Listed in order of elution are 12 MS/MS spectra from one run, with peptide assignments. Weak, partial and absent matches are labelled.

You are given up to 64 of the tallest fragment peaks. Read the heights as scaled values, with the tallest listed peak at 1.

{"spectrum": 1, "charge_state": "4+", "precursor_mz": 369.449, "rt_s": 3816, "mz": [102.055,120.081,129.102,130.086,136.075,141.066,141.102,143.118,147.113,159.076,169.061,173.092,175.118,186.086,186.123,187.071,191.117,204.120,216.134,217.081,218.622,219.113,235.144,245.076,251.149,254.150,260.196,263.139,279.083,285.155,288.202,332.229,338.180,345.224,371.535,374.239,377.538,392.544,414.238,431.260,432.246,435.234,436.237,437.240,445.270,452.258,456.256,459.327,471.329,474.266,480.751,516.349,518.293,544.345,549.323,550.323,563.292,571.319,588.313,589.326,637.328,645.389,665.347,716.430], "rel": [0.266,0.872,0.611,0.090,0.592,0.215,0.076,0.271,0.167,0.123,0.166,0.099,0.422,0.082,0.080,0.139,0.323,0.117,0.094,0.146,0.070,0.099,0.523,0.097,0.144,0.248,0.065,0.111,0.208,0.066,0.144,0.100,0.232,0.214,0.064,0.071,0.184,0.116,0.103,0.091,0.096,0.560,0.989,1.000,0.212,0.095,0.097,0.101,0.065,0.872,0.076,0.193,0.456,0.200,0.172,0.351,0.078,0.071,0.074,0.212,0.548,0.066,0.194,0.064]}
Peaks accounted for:
147.11	y1 +K
332.23	y2 +K[+57.0215]
516.35	y4 +AL
645.39	y5 +E
716.43	y6 +A
480.75	y8++ +DE
588.31	y10++ +SK
392.54	y10+++
187.07	b2 +EG
129.10	y1-H2O
130.09	y1-NH3
414.24	y7-H2O++
169.06	b2-H2O
102.06	a1
159.08	a2
Shortlist:
1. EGISKDEAEALK[+57.0215]K, 0.40

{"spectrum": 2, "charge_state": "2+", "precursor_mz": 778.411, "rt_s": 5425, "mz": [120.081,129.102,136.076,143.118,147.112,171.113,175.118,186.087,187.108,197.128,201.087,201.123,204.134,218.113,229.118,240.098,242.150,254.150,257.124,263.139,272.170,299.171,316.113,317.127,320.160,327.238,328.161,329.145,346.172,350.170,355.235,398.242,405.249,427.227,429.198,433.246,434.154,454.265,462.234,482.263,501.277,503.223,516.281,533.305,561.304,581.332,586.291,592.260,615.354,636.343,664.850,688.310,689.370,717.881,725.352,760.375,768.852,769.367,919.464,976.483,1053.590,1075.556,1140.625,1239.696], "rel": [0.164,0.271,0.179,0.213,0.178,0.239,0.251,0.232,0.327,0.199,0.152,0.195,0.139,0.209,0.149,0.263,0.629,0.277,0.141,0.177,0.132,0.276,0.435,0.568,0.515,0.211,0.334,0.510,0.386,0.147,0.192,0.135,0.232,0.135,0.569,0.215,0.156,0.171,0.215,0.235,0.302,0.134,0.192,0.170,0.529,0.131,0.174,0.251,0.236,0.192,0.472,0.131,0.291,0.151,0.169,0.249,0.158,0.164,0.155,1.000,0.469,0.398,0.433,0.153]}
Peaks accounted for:
147.11	y1 +K
615.35	y5
1053.59	y9
1140.63	y10 +S
1239.70	y11 +V
186.09	b2 +NA
317.13	b3 +M
503.22	b5 +VS
129.10	y1-H2O
Shortlist:
1. NAMVSPVLEPDAK[+57.0215]K, 0.25
2. NAMVSPVLEPD[+57.0215]AKK, 0.10
These differ only in where the modification sits.

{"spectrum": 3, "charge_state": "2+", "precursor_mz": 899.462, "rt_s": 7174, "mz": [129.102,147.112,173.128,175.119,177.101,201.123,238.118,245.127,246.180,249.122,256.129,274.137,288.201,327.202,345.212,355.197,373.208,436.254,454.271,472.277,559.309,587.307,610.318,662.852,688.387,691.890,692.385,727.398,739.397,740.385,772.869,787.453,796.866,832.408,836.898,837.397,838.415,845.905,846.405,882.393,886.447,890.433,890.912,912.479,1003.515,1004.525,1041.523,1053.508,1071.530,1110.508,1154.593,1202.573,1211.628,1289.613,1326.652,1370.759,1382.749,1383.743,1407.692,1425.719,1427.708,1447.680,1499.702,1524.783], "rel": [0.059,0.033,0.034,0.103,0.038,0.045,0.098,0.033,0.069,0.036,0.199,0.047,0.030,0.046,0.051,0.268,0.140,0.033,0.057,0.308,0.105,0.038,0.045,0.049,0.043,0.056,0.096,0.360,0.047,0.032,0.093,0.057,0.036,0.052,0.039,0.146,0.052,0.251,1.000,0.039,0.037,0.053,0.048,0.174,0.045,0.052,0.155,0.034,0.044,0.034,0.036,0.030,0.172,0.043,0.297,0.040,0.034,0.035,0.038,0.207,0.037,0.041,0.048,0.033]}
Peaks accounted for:
246.18	y2 +KV
559.31	y5 +SPE
727.40	y7 +PA
912.48	y9 +GQ
1041.52	y10 +E
1154.59	y11 +L
1211.63	y12 +G
1425.72	y14 +VD
1524.78	y15 +V
274.14	b3 +ATT
373.21	b4 +V
472.28	b5 +V
587.31	b6 +D
886.45	b9 +GLE
1071.53	b11 +GQ
1326.65	b14 +PAS
838.42	y8-NH3
1407.69	y14-H2O
256.13	b3-H2O
355.20	b4-H2O
454.27	b5-H2O
739.40	b8-H2O
1053.51	b11-H2O
832.41	b17-NH3++
345.21	a4
173.13	internal TV-CO
201.12	internal TV
610.32	internal PASPEK
Shortlist:
1. ATTVVDGLEGQPASPEKV, 0.99
Bond coverage: 11 of 17 | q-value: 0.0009

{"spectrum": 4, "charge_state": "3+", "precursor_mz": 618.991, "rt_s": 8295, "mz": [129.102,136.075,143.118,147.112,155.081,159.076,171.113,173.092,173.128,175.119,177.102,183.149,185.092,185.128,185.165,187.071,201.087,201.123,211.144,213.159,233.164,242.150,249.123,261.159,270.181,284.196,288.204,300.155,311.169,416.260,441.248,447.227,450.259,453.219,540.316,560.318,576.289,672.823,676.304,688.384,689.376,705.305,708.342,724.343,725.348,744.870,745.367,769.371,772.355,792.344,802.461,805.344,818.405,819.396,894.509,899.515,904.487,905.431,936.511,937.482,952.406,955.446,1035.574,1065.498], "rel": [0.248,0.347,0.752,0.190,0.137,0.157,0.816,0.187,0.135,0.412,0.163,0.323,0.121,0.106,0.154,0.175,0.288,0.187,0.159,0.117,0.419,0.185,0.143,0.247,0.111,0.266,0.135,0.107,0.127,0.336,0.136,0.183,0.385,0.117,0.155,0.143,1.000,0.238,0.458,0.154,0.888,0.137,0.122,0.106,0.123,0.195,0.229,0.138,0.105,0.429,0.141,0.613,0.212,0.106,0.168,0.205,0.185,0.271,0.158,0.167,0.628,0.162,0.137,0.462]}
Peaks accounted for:
175.12	y1 +R
416.26	y4 +GLA
576.29	y5 +C[+57.0215]
689.38	y6 +I
802.46	y7 +I
899.52	y8 +P
450.26	y8++
185.13	b2 +IA
441.25	b4 +QQ
540.32	b5 +V
955.45	b10
242.15	internal GLA
Shortlist:
1. IAQQVGGEN[+0.9840]GPIIC[+57.0215]GLAR via the M+1 peak, 0.90
Bond coverage: 9 of 17

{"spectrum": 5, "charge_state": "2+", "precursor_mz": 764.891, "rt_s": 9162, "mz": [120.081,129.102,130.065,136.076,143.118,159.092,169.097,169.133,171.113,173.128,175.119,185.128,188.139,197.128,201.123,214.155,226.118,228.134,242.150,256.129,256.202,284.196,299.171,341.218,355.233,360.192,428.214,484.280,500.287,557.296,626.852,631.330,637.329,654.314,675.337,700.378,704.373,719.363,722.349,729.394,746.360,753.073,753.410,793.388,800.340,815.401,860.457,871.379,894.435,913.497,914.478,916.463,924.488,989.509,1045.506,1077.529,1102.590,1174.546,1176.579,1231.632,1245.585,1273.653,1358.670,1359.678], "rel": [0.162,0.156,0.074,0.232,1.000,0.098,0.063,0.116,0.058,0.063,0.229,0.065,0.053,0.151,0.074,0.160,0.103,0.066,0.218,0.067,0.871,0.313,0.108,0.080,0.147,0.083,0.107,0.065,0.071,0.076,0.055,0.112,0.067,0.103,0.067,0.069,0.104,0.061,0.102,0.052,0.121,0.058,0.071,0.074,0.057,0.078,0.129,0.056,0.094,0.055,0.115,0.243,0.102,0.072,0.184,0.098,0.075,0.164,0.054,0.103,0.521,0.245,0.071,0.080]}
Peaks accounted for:
175.12	y1 +R
631.33	y5
746.36	y6 +D
916.46	y8 +GL
1045.51	y9 +E
1174.55	y10 +E
1245.59	y11 +A
1358.67	y12 +L
171.11	b1 +[+57.0215]-L
284.20	b2 +L
355.23	b3 +A
484.28	b4 +E
143.12	a1
256.20	a2
185.13	internal LA
428.21	internal LDQA
159.09	immonium W
1359.68	y12 13C
Shortlist:
1. [+57.0215]-LLAEEGLDQAWAR, 0.85
Bond coverage: 8 of 12 | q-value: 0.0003

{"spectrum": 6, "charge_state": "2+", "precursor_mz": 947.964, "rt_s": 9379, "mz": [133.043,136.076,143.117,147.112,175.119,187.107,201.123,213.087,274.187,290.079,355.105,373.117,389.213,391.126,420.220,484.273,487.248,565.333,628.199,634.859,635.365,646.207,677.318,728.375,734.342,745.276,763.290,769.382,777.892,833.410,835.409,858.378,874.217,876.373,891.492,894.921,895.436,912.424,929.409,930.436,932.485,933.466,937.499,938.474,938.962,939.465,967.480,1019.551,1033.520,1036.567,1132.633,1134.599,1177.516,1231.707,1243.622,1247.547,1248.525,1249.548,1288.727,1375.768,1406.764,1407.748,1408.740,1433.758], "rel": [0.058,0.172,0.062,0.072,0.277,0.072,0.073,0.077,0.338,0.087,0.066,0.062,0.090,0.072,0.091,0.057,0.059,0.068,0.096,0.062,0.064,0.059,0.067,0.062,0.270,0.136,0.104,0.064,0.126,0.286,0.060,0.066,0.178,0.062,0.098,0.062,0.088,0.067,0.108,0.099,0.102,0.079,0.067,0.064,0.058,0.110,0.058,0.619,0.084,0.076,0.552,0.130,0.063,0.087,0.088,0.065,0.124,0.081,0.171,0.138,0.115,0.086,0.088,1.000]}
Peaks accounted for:
175.12	y1 +R
274.19	y2 +V
389.21	y3 +D
891.49	y7
1019.55	y9 +AG
1132.63	y10 +I
1231.71	y11 +V
1288.73	y12 +G
391.13	b3 +ETC[+57.0215]
763.29	b7
876.37	b8 +I
213.09	b2-H2O
373.12	b3-H2O
646.21	b6-H2O
745.28	b7-H2O
929.41	b9-H2O
938.96	p-H2O++
290.08	internal C[+57.0215]E
133.04	immonium C(cam)
136.08	immonium Y
939.47	p-H2O++ 13C
Shortlist:
1. ETC[+57.0215]ESGVIAGYP[+15.9949]LIDVR, 0.70

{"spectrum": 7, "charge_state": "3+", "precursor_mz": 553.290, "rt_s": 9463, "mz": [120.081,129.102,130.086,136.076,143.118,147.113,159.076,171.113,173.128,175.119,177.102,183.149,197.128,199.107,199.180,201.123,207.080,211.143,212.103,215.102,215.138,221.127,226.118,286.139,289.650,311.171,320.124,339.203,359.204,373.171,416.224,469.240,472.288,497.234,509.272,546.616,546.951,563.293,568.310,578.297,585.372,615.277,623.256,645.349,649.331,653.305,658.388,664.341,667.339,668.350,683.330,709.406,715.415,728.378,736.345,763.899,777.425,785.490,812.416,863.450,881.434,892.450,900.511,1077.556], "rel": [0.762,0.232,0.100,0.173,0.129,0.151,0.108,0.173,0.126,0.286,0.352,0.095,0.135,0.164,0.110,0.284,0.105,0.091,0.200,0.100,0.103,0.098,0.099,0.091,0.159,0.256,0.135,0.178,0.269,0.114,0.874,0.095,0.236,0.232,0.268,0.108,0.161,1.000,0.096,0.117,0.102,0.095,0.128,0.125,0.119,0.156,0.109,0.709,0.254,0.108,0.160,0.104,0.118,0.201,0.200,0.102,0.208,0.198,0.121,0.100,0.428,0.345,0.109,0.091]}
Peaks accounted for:
175.12	y1 +R
359.20	y3 +PS
416.22	y4 +G
563.29	y5 +F
664.34	y6 +T
777.43	y7 +L
892.45	y8 +D
199.11	b2 +PT
509.27	b5 +PNV
667.34	b7 +SA
881.43	b9 +VD
578.30	b6-H2O
649.33	b7-H2O
1077.56	b11-H2O
171.11	a2
159.08	internal SA
197.13	internal LT-H2O
212.10	internal PN
215.10	internal VD
215.14	internal LT
286.14	internal AVD
311.17	internal PNV
373.17	internal SAVD
469.24	internal PNVSA
568.31	internal PNVSAV
120.08	immonium F
Shortlist:
1. PTPNVSAVDLTFGPSR, 0.99
Bond coverage: 10 of 15 | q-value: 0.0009

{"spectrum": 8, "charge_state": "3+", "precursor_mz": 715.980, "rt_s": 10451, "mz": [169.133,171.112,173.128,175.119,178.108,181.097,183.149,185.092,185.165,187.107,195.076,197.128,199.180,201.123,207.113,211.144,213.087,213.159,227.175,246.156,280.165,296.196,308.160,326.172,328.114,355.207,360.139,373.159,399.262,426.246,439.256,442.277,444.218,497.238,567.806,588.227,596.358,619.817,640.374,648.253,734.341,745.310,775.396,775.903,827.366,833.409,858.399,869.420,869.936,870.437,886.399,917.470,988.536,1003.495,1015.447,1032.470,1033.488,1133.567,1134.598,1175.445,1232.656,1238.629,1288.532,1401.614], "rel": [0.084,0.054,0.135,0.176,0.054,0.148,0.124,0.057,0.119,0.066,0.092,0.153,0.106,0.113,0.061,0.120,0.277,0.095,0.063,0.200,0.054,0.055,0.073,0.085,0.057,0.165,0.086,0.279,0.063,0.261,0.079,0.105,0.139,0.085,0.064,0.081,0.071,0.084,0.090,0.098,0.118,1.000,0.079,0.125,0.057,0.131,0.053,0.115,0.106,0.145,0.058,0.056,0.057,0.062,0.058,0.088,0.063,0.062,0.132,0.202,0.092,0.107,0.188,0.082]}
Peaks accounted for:
175.12	y1 +R
246.16	y2 +A
181.10	y3++ +D
648.25	y6 +GDD
745.31	y7 +P
373.16	y7++
858.40	y8 +I
827.37	y15++
1175.45	b10
1288.53	b11 +L
1401.61	b12 +I
207.11	a2
Shortlist:
1. FSEESEAPFELIPGDDDAR and a sodium ion in place of a proton (+21.982 Da), position not fixed by the fragments, 0.40

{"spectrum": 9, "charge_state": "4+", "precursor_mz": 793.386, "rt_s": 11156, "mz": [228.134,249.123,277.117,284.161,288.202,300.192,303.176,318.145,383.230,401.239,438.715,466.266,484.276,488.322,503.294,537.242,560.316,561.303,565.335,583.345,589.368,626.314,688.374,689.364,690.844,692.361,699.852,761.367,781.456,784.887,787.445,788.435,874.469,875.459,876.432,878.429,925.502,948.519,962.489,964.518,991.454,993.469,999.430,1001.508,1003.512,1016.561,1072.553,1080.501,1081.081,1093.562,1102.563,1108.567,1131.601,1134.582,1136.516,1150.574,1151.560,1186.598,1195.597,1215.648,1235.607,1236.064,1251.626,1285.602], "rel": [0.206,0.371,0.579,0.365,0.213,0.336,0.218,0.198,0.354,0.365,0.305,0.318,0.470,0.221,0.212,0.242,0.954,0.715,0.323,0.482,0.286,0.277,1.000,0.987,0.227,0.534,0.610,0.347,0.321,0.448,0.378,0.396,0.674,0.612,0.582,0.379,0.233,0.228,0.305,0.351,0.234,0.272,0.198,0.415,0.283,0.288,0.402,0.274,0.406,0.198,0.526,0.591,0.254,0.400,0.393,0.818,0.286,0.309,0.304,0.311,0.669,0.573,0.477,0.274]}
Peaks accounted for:
303.18	y2 +QR
503.29	y4 +SI
560.32	y5 +G
689.36	y6 +Q[+0.9840]
788.44	y7 +V
875.46	y8 +S
1136.52	y21++
1236.06	y24++ +GAA
1285.60	y25++ +V
300.19	b3 +SVI
401.24	b4 +T
991.45	y18-NH3++
383.23	b4-H2O
484.28	b5-H2O
583.35	b6-H2O
1001.51	b21-H2O++
228.13	internal VGA
Shortlist:
1. SVITTVVGAADSASRFPSASDM[+15.9949]ESVQ[+0.9840]GSIQR, 0.35

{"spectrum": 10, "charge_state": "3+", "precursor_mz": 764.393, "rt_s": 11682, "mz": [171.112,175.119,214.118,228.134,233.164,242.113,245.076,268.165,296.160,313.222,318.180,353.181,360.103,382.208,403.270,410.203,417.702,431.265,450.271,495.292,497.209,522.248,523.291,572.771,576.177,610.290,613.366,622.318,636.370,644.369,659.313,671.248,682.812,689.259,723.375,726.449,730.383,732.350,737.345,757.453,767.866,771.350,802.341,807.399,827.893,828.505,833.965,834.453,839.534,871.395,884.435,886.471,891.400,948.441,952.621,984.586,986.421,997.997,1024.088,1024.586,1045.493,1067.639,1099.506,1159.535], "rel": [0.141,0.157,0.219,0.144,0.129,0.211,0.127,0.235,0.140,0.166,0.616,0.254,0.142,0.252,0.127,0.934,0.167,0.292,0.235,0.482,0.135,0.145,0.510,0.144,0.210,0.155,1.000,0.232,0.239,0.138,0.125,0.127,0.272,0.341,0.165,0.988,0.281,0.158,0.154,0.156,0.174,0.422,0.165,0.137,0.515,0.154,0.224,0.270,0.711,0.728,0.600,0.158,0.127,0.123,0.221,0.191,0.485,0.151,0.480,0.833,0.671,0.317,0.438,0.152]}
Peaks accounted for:
644.37	y6
757.45	y7 +L
828.51	y8 +A
984.59	y10 +GV
522.25	b9++
572.77	b10++ +T
682.81	b12++ +YG
732.35	b13++ +V
767.87	b14++ +A
171.11	a2
Shortlist:
1. TPIEQHHAETYGVALQALQGK, 0.75

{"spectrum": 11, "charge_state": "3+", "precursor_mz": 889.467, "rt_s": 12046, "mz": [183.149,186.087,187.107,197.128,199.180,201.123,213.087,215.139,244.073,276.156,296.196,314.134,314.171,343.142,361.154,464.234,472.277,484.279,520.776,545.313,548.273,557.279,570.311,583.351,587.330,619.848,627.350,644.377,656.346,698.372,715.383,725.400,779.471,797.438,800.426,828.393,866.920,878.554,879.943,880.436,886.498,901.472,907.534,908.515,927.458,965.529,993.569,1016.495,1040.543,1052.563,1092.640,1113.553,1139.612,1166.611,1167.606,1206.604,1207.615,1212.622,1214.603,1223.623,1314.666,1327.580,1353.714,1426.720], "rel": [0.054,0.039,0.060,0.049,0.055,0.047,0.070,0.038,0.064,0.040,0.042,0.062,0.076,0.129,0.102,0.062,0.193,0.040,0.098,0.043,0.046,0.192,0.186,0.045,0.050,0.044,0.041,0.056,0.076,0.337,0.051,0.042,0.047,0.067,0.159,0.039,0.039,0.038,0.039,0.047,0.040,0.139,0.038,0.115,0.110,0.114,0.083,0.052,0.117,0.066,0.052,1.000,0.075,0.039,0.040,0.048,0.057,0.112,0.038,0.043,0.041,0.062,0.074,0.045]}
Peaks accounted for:
800.43	y8
901.47	y9 +T
1016.50	y10 +D
1113.55	y11 +P
1212.62	y12 +V
1426.72	y14 +DV
361.15	b3 +C[+57.0215]TV
557.28	b5 +PV
656.35	b6 +V
828.39	b8 +N[+0.9840]G
927.46	b9 +V
1040.54	b10 +L
1139.61	b11 +V
1353.71	b13 +VD
548.27	y11-H2O++
244.07	b2-H2O
343.14	b3-H2O
197.13	internal VP
201.12	internal TV
213.09	internal PD
296.20	internal VPV
314.13	internal PDT
314.17	internal VVN[+0.9840]
Shortlist:
1. C[+57.0215]TVPVVN[+0.9840]GVLVVDVVPDTPAESAGIR via the M+2 peak, 0.90
Bond coverage: 14 of 25

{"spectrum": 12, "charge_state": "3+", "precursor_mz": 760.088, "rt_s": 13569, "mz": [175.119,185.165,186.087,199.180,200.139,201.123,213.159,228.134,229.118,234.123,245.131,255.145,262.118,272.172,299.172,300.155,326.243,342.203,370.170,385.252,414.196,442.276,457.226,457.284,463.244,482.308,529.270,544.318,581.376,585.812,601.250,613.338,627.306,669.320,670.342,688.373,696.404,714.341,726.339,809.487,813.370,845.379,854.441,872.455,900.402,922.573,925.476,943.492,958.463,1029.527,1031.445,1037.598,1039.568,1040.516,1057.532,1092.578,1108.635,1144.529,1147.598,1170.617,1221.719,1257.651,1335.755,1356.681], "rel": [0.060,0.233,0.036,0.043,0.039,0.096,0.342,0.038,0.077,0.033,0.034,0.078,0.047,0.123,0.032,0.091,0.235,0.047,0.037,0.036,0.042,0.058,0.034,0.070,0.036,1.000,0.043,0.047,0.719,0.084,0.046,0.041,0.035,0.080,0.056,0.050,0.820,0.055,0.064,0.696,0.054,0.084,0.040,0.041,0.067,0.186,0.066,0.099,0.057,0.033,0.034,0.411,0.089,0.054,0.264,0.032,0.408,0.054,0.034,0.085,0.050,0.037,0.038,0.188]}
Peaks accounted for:
175.12	y1 +R
272.17	y2 +P
385.25	y3 +L
482.31	y4 +P
581.38	y5 +V
696.40	y6 +D
809.49	y7 +I
922.57	y8 +I
1037.60	y9 +D
1108.64	y10 +A
1221.72	y11 +I
1335.76	y12 +N
213.16	b2 +IV
326.24	b3 +L
457.28	b4 +M
544.32	b5 +S
688.37	b7 +SG
872.46	b9 +PS
943.49	b10 +A
1057.53	b11 +N
1170.62	b12 +I
1356.68	b14 +AD
255.15	y2-NH3
613.34	b6-H2O
854.44	b9-H2O
925.48	b10-H2O
1040.52	b11-NH3
185.17	a2
186.09	internal AN
200.14	internal NI-CO
201.12	internal DI-CO
228.13	internal NI
229.12	internal DI
245.13	internal LM
299.17	internal ANI
300.16	internal IAD
342.20	internal DII
370.17	internal PSAN
414.20	internal NIAD
457.23	internal DIID
Shortlist:
1. IVLMSSGPSANIADIIDVPLPR, 0.99
Bond coverage: 18 of 21 | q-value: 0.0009

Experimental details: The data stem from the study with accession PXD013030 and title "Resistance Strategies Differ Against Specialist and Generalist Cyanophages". Sample details: organism: Synechococcus; treatment: cyanophage infection. The sample was digested using trypsin. Mass spectrometer: Q Exactive. Fragmentation method: HCD.